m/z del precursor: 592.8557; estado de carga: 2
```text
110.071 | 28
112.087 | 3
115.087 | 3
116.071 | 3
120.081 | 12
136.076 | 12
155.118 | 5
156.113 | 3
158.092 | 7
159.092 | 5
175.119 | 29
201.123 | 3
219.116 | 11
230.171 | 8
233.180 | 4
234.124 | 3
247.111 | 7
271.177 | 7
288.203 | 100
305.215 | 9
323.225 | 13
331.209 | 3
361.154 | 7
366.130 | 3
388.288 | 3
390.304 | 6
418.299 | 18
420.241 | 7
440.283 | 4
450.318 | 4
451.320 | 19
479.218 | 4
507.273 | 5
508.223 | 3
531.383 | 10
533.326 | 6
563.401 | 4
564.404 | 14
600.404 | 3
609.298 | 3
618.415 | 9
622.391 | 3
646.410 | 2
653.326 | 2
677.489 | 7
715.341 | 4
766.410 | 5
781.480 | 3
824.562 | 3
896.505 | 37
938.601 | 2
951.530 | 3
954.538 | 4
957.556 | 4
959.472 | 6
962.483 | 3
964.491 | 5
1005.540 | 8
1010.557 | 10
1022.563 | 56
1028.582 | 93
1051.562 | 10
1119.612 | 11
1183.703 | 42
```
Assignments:
175.12  y1 +R
288.20  y2 +L
653.33  y5 +SYD
766.41  y6 +I
418.30  b1 +[TMTpro]-L
531.38  b2 +I
618.42  b3 +S
781.48  b4 +Y
896.51  b5 +D
158.09  y1-NH3
271.18  y2-NH3
600.40  b3-H2O
390.30  a1
1183.70  p
366.13  int(SYD)
112.09  imm R-NH3
136.08  imm Y
305.22  whole tag
Ranking:
1. [TMTpro]-LISYDLR isolated at M+1 [80%]
Neutral mass: 1183.697 Da (M+1 peak)

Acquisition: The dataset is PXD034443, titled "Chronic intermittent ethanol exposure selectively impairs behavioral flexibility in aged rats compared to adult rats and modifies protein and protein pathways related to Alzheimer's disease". The sample originates from Rattus norvegicus. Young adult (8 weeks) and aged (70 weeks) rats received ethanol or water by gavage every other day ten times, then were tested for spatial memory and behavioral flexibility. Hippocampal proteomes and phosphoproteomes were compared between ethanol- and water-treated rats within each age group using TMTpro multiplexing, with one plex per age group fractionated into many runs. Protease: trypsin. MS/MS acquired on Q Exactive HF.